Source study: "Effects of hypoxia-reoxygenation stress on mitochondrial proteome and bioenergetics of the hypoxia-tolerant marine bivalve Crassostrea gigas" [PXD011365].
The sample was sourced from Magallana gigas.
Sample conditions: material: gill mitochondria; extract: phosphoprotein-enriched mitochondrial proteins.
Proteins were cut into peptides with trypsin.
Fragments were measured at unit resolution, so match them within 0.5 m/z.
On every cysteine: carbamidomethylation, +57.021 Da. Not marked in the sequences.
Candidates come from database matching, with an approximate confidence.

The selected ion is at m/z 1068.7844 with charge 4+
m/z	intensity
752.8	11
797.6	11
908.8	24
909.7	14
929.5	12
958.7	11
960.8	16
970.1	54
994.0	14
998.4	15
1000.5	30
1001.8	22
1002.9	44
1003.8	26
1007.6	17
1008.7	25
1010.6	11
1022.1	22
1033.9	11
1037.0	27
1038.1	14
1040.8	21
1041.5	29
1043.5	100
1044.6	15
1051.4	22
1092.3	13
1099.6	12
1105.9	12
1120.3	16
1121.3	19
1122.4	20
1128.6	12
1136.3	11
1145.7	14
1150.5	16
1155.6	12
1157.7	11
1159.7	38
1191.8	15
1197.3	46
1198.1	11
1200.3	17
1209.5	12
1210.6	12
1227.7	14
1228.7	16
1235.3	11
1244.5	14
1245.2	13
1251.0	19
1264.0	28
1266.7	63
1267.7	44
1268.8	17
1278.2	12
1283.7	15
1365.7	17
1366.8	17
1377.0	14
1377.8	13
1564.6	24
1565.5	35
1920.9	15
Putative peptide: LPDGTSLLNSFPSSDTLQCVHSVVSQHVGSDVTLSTVYPK (prob. 99%)
PTMs: only the fixed ones
Chemical formula: C186H295N49O64S
Calculated monoisotopic mass: 4271.1056 Da
Bond coverage: 13 of 39
Observed mass: 4271.108 Da
Order not fixed by the main ion series: L1-L7, N9-S10, P12-Q18, V20-S22, S25-H27, S30-D31, V32-K40
Matched peaks:
752.8	11	?
797.6	11	?
908.8	24	?
909.7	14	?
929.5	12	?
958.7	11	y18++
960.8	16	?
970.1	54	b27+++
994.0	14	?
998.4	15	b10
1000.5	30	?
1001.8	22	?
1002.9	44	b28+++
1003.8	26	?
1007.6	17	y9
1008.7	25	?
1010.6	11	?
1022.1	22	b29+++
1033.9	11	?
1037.0	27	?
1038.1	14	?
1040.8	21	?
1041.5	29	?
1043.5	100	y29+++
1044.6	15	?
1051.4	22	?
1092.3	13	?
1099.6	12	?
1105.9	12	?
1120.3	16	y21++
1121.3	19	?
1122.4	20	?
1128.6	12	?
1136.3	11	?
1145.7	14	b11
1150.5	16	?
1155.6	12	?
1157.7	11	?
1159.7	38	y32+++
1191.8	15	?
1197.3	46	y33+++
1198.1	11	?
1200.3	17	y22++
1209.5	12	y11
1210.6	12	?
1227.7	14	?
1228.7	16	b23++
1235.3	11	?
1244.5	14	?
1245.2	13	?
1251.0	19	?
1264.0	28	y35+++ or y23++
1266.7	63	y12
1267.7	44	y12 isotope
1268.8	17	?
1278.2	12	b24++
1283.7	15	?
1365.7	17	y13
1366.8	17	y13 isotope
1377.0	14	?
1377.8	13	?
1564.6	24	y29++
1565.5	35	?
1920.9	15	?